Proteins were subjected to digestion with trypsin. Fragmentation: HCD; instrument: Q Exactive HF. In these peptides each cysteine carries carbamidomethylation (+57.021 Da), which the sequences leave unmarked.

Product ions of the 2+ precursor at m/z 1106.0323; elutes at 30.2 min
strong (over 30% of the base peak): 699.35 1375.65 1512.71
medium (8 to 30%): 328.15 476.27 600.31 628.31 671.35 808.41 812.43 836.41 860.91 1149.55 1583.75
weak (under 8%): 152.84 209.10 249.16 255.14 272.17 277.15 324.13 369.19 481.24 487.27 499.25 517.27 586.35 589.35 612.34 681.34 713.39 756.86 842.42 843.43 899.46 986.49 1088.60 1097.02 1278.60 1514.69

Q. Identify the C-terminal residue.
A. It is arginine (R).

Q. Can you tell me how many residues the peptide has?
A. Length: 19 residues.

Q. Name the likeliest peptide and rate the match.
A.
#1 LYVDHAHPEYSSPEVTNPR (99%)

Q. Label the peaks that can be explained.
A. y12 = 1375.65 | b6 = 699.35 | y13 = 1512.71 | b7 = 836.41 | a7 = 808.41 | b5 = 628.31 | y14 = 1583.75 | a5 = 600.31 | a6 = 671.35 | y10 = 1149.55 | y7 = 812.43 | y15^2 = 860.91 | y9 = 986.49 | y2 = 272.17 | HA internal = 209.10 | DHA internal = 324.13 | prec-H2O^2 = 1097.02 | y3-NH3 = 369.19 | y2-NH3 = 255.14 | b2 = 277.15 | y11 = 1278.60 | y8 = 899.46 | y4 = 487.27 | a2 = 249.16 | y13^2 = 756.86 | b6-H2O = 681.34

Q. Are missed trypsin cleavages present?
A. None present.

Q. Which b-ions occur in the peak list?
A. b2, b5, b6 and b7.